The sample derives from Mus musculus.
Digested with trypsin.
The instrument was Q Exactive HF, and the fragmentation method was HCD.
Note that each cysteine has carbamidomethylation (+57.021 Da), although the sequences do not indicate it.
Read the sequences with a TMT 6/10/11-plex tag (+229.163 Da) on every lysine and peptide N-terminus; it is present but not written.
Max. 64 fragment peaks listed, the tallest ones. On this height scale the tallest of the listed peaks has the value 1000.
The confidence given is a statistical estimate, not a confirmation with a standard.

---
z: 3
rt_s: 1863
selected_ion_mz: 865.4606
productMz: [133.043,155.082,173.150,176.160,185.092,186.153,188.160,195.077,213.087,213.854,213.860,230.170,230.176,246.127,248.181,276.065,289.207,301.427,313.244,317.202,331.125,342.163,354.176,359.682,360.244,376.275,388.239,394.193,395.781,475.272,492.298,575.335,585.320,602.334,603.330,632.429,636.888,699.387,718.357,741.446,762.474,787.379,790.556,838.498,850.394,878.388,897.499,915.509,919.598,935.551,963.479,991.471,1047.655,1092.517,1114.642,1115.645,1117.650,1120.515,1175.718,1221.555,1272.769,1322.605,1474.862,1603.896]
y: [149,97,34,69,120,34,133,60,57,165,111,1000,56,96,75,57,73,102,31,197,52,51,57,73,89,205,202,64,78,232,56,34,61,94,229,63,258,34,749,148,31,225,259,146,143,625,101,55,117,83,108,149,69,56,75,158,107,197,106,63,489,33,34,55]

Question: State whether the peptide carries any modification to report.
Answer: None to report.

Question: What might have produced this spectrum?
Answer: SASQDCIETTPGAQEGKK (very strong, 99%)

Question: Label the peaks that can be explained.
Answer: 133.043 (Imm-C(cam)) | 155.082 (int. PG) | 230.170 (intact tag) | 276.065 (int. DC) | 289.207 (a1) | 317.202 (b1) | 331.125 (int. SQD) | 354.176 (int. PGAQ) | 360.244 (a2) | 376.275 (y1) | 388.239 (b2) | 395.781 (y3^2) | 475.272 (b3) | 575.335 (a4) | 585.320 (b4-H2O) | 603.330 (b4) | 636.888 (y8^2) | 718.357 (b5) | 790.556 (y3) | 850.394 (a6) | 878.388 (b6) | 919.598 (y4) | 963.479 (a7) | 991.471 (b7) | 1047.655 (y5) | 1092.517 (a8) | 1120.515 (b8) | 1175.718 (y7) | 1221.555 (b9) | 1272.769 (y8) | 1322.605 (b10) | 1474.862 (y10) | 1603.896 (y11)